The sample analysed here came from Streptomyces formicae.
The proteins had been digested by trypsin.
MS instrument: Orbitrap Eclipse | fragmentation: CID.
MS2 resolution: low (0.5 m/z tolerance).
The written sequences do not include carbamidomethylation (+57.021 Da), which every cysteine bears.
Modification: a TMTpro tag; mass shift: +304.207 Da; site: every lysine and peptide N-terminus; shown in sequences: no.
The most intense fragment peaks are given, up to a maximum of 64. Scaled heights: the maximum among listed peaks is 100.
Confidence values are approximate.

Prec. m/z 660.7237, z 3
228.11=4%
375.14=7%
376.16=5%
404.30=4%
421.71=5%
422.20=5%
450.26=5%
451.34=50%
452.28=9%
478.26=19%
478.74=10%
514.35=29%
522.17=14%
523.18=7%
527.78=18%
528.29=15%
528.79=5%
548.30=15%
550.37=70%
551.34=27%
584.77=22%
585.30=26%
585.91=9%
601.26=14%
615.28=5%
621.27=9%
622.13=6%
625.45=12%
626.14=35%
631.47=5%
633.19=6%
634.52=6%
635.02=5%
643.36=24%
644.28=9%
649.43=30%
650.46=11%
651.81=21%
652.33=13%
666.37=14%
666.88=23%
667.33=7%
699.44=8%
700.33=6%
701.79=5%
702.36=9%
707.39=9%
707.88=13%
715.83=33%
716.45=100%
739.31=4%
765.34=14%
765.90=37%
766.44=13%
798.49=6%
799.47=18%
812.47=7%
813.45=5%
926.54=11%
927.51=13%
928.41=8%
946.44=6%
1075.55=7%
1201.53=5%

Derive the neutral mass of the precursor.
1979.149 Da, found by subtracting 1.00728 from the m/z and multiplying the difference by 3.

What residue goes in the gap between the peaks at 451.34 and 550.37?
The two peaks differ by 99.03; this matches valine (V), residue mass 99.07.

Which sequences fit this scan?
VHDWLVNYVVK
Est. probability: 0.99

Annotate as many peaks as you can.
404.30 -> b1; 421.71 -> b4^2; 451.34 -> y1; 452.28 -> y1 M+1; 478.26 -> b5^2; 527.78 -> b6^2; 550.37 -> y2; 551.34 -> y2 M+1; 585.30 -> b7^2; 631.47 -> y3-H2O; 649.43 -> y3; 650.46 -> y3 M+1; 666.37 -> b8^2; 715.83 -> b9^2; 765.90 -> b10^2; 812.47 -> y4; 926.54 -> y5

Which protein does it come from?
DNA alkylation repair protein (J4032_11820, A0ABY3WKC2), residues 99 to 109 (other genes whose proteins hold it: 1).